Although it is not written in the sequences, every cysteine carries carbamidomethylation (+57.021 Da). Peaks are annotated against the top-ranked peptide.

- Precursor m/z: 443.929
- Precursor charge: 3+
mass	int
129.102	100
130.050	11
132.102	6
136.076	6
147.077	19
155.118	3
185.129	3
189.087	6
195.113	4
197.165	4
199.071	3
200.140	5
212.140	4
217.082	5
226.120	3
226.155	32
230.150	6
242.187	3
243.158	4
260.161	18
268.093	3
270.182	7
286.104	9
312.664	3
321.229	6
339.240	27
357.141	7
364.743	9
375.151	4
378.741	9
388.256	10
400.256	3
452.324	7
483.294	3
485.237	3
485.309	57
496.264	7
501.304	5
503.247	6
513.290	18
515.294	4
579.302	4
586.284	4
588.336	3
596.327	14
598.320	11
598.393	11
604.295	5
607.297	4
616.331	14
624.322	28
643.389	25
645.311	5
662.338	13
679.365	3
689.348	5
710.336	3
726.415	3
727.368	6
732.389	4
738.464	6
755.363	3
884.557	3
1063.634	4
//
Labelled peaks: 147.08 y1 +Q, 260.16 y2 +L, 388.26 y3 +K, 485.31 y4 +P, 243.16 y4++, 598.39 y5 +L, 884.56 y8 +SAK, 230.15 b2 +TK, 604.30 b6, 732.39 b7 +K, 130.05 y1-NH3, 212.14 b2-H2O, 586.28 b6-H2O, 339.24 int KLP, 375.15 int DTSA, 400.26 int SAKL, 452.32 int LPKL
Likeliest peptide: TKDTSAKLPKLQ (firm)
Mods: none
Chemical formula: C58H104N16O19
Explained intensity: 31%
Backbone bonds with an ion: 8 of 11
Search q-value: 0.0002
Protein match: Large ribosomal subunit protein eL6 (rpl-6, P47991)
Residues: 40-51
Taxon: Caenorhabditis elegans
Measured neutral mass: 1328.765 Da
Peptide ends: one end was not made by the enzyme

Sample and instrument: The sample analysed here came from Caenorhabditis elegans. Proteolytic enzyme: chymotrypsin.